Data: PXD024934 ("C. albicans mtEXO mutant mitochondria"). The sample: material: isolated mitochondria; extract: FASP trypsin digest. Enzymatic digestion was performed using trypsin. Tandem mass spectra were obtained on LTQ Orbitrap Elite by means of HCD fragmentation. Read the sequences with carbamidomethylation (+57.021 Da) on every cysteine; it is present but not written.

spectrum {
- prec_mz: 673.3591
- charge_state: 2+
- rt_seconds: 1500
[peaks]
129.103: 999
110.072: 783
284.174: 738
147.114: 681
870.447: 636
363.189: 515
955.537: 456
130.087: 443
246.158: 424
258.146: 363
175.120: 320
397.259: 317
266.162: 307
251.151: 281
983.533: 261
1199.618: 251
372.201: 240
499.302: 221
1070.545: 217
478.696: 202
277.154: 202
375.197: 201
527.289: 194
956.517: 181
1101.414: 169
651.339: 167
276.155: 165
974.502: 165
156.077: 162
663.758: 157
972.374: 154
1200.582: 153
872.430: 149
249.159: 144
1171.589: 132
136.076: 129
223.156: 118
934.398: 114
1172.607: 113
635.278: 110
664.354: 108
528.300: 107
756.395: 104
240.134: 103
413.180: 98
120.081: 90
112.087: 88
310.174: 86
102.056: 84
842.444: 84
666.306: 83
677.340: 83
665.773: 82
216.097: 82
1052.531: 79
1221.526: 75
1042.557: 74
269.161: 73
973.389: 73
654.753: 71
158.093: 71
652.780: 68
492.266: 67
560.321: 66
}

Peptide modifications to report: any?
Negative.

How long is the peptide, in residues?
12 residues in total.

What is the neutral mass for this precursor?
The expression (m/z − 1.00728) × 2 evaluates to 1344.704 Da.

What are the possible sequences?
TNRPVTSNISEK 0.99

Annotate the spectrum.
E immonium at 102.056, R-NH3 immonium at 112.087, y1-H2O+ at 129.103, y1-NH3+ at 130.087, y1+ at 147.114, b2+ at 216.097, y2-H2O+ at 258.146, y2+ at 276.155, y3+ at 363.189, b3+ at 372.201, b9++ at 492.266, prec-H2O++ at 664.354, y6+ at 677.340, b7+ at 756.395, a8+ at 842.444, b8+ at 870.447, a9+ at 955.537, y9-H2O+ at 956.517, y9+ at 974.502, b9+ at 983.533, a10+ at 1042.557, b10-H2O+ at 1052.531, b10+ at 1070.545, b11+ at 1199.618

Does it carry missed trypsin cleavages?
None.

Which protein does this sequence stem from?
Mitochondrial fusion and transport protein UGO1 (CAALFM_C504170WA, A0A1D8PNW6), residues 39 to 50.